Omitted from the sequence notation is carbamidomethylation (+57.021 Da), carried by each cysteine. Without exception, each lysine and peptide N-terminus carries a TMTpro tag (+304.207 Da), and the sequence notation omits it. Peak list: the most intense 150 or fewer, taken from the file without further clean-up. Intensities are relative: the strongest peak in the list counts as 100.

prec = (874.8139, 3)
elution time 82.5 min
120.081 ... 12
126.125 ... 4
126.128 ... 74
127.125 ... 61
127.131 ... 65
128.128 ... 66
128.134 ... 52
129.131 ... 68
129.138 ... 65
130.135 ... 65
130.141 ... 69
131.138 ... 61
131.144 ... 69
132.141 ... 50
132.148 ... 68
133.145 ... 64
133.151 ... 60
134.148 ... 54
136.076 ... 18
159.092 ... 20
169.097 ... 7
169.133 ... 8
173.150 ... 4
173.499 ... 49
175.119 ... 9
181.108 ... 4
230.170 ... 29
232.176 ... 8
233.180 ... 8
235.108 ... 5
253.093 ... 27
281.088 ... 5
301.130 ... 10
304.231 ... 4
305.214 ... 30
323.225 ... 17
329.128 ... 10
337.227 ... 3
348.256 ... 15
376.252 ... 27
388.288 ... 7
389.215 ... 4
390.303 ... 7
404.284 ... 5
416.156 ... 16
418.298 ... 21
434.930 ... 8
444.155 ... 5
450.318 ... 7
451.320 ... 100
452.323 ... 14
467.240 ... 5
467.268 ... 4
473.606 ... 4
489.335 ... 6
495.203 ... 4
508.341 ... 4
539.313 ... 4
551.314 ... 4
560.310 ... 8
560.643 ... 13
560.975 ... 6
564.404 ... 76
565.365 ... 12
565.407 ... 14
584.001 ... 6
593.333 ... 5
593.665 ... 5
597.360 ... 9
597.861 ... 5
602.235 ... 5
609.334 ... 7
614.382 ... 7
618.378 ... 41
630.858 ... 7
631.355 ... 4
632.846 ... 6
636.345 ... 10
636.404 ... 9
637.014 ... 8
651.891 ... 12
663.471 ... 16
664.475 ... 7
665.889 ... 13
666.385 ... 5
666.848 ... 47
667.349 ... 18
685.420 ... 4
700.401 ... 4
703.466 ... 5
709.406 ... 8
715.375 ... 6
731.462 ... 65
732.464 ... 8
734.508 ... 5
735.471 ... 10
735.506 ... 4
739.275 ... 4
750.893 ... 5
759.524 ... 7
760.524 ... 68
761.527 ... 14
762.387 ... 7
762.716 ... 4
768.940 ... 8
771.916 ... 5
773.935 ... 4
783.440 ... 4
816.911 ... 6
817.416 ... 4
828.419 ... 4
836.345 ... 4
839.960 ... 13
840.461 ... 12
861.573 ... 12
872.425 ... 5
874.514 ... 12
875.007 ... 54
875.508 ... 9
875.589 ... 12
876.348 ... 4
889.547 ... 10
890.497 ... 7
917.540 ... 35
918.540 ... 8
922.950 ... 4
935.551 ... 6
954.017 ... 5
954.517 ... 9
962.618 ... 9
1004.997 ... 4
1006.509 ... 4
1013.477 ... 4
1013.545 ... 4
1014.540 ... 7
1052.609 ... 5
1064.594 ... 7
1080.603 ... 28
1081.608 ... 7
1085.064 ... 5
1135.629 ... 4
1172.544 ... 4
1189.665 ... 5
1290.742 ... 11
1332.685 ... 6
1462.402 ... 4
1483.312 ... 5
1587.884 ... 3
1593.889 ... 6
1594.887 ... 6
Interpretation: AIELWYHDPACTTPVLK [99%]
Modifications: only the fixed ones | Calculated mass: 2621.4173 Da | Precursor error: +1.0 ppm | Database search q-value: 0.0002 | Species: Rattus norvegicus | Residues whose order the peaks leave open: none
Fragment ions:
* 451.320 = y1
* 564.404 = y2
* 126.128 = reporter
* 130.141 = reporter
* 131.144 = reporter
* 129.131 = reporter
* 760.524 = y4
* 132.148 = reporter
* 128.128 = reporter
* 129.138 = reporter
* 127.131 = reporter
* 731.462 = b4
* 130.135 = reporter
* 133.145 = reporter
* 131.138 = reporter
* 127.125 = reporter
* 133.151 = reporter
* 134.148 = reporter
* 128.134 = reporter
* 132.141 = reporter
* 666.848 = b8^2+
* 618.378 = b3
* 917.540 = b5
* 305.214 = tag ion
* 1080.603 = b6
* 253.093 = HD internal
* 376.252 = b1
* 159.092 = W immonium
* 667.349 = b8^2+ isotope
* 136.076 = Y immonium
* 416.156 = YHD internal
* 663.471 = y3
* 348.256 = a1
* 452.323 = y1 isotope
* 761.527 = y4 isotope
* 565.407 = y2 isotope
* 861.573 = y5
* 1290.742 = y9
* 889.547 = a5
* 329.128 = PAC internal
* 301.130 = YH internal
* 962.618 = y6
* 732.464 = b4 isotope
* 918.540 = b5 isotope
* 169.097 = PA internal
* 1081.608 = b6 isotope
* 664.475 = y3 isotope
* 609.334 = b7^2+
* 489.335 = b2
* 715.375 = b9^2+
* 1332.685 = b8
* 771.916 = y11^2+
* 872.425 = b12-H2O^2+
* 750.893 = b10^2+
* 1052.609 = a6
* 703.466 = a4
* 444.155 = DPAC internal
* 602.235 = WYHD internal
* 126.125 = reporter
* 922.950 = b13-H2O^2+

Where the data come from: Species sampled: Rattus norvegicus. Sample details: material: whole brain. The digest was prepared with trypsin. The spectra come from Orbitrap Fusion, and fragmentation was by HCD.